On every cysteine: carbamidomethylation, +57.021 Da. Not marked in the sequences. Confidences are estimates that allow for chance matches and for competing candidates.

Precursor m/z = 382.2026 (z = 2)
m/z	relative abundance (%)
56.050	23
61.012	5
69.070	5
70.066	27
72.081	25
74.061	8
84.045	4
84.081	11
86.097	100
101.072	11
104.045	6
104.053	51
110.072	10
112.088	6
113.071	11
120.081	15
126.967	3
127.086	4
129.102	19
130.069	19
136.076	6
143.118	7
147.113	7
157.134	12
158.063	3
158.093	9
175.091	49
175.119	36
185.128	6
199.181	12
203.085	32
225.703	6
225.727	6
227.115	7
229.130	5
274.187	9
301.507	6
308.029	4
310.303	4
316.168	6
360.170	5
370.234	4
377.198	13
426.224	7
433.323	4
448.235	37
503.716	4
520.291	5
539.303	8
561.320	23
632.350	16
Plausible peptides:
1. MAIAMAR [secure]
Molecular formula: C31H58N10O8S2 | Precursor error: +3.4 ppm | Share of listed intensity explained: 56% | Protein: Inosine-5'-monophosphate dehydrogenase (guaB, A0ABY6IA49) | Protein positions: 64-70 | Organism: Streptomyces peucetius | Measured neutral mass: 762.391 Da
Labelled peaks:
- 86.10: L/I immonium
- 104.05: M immonium
- 175.09: a2
- 448.24: y4
- 175.12: y1
- 203.09: b2
- 561.32: y5
- 632.35: y6
- 377.20: y3
- 157.13: AI-CO internal
- 158.09: y1-NH3
- 112.09: R-NH3 immonium
- 316.17: b3
- 185.13: AI internal
- 229.13: y2-NH3
- 360.17: y3-NH3

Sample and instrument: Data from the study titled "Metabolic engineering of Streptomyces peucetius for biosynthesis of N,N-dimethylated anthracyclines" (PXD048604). This one is from Streptomyces peucetius subsp. caesius. Proteins were subjected to digestion with trypsin. Spectra from Q Exactive HF, fragmentation method HCD.